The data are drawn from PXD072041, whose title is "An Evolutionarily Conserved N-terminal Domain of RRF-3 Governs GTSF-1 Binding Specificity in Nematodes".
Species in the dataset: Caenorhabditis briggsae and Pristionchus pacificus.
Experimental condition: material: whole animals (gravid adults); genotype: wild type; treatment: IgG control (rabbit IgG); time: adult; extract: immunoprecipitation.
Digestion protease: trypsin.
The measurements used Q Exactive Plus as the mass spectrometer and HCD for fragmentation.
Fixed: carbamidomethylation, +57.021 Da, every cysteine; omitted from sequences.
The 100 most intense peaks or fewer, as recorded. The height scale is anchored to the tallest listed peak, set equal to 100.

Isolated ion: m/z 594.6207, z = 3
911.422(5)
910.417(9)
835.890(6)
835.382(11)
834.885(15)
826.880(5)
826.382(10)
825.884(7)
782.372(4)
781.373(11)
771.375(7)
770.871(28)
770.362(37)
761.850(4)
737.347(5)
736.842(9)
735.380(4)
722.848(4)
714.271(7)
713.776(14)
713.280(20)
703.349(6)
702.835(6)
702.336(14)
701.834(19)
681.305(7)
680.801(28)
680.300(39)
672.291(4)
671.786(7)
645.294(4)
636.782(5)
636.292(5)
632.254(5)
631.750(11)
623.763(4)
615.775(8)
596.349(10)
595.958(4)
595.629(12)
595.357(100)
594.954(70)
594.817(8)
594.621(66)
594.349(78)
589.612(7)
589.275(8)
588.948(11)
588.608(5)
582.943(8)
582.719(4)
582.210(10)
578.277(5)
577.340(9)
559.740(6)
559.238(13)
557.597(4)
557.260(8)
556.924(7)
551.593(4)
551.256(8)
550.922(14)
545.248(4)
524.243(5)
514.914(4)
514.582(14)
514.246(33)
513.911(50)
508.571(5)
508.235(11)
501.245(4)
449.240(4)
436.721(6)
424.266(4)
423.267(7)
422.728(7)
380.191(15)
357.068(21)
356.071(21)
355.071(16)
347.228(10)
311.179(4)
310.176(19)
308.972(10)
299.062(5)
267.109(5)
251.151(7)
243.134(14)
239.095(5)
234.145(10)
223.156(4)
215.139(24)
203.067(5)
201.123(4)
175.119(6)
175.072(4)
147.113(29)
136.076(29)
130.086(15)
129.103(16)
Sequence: IEHLQNHENEDIYK, probability 99%
PTMs: none
Calculated monoisotopic mass: 1780.8380 Da
Explained intensity: 59%
Cleavages seen: 10 of 13
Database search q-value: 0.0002
Order not shown by the fragments: Q5-N6, N9-D11
What each peak is:
594.954,precursor(3+) M+1
594.621,precursor(3+)
513.911,y12(3+)
680.300,b11(2+)
770.362,y12(2+)
514.246,y12(3+) M+1
136.076,Imm-Y
147.113,y1
770.871,y12(2+) M+1
680.801,b11(2+) M+1
215.139,a2
310.176,y2
701.834,y11(2+)
129.103,y1-18
130.086,y1-17
834.885,y13(2+)
380.191,b3
702.336,y11(2+) M+1
243.134,b2
514.582,y12(3+) M+2
781.373,y6
835.382,y13(2+) M+1
588.948,precursor-17(3+)
826.382,y13-18(2+) M+1
910.417,y7
736.842,b12(2+)
557.260,y13(3+) M+1
681.305,b11(2+) M+2
556.924,y13(3+)
251.151,int(HL)
671.786,b11-17(2+)
771.375,y12(2+) M+2
825.884,y13-18(2+)
436.721,b7(2+)
702.835,y11(2+) M+2
835.890,y13(2+) M+2
524.243,y8(2+)
267.109,int(EH)
636.782,y10-17(2+)
636.292,y10-18(2+)
826.880,y13-18(2+) M+2
737.347,b12(2+) M+1
911.422,y7 M+1
501.245,b8(2+)
514.914,y12(3+) M+3
672.291,b11-17(2+) M+1
761.850,y12-17(2+)
311.179,y2 M+1
557.597,y13(3+) M+2
735.380,b6
223.156,int(HL-28)
645.294,y10(2+)
782.372,y6 M+1